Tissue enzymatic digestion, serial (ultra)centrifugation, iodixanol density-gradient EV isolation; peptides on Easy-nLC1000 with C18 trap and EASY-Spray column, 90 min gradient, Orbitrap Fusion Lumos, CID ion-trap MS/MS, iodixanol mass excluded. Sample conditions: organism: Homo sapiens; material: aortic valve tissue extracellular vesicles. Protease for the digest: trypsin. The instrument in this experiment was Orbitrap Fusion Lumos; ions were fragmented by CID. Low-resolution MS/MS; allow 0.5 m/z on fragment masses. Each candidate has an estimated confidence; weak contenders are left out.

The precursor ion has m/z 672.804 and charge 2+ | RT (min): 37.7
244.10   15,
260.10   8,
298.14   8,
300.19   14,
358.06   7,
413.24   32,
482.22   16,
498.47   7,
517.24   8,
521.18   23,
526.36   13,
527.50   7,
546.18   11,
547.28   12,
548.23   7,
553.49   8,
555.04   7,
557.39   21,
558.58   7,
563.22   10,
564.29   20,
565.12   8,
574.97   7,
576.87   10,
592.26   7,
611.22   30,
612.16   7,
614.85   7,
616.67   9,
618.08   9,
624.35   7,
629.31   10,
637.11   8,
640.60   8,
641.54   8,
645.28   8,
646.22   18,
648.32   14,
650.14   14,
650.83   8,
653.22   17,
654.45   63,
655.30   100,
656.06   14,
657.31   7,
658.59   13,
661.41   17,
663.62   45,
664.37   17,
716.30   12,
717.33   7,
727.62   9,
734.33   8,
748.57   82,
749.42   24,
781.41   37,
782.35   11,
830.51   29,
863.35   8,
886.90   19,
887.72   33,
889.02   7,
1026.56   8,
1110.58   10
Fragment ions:
y2-H2O 244.10
y4 482.22
y9 2+ 498.47
b5-H2O 546.18
b5 564.29
b5 13C 565.12
y5 611.22
y5 13C 612.16
parent-H2O 2+ 663.62
b7-H2O 716.30
b7 734.33
y7 781.41
y7 13C 782.35
b8 863.35
b9 1026.56
y10 1110.58
Proposed peptides:
#1 AM(+31.99)DTLGIEYGDK [fairly confident]
Explained intensity: 24% | Protein match: Guanine nucleotide-binding protein G(o) subunit alpha (GNAO1, P09471) | Residues: 87-98 | Species: Homo sapiens | Measured neutral mass: 1343.593 Da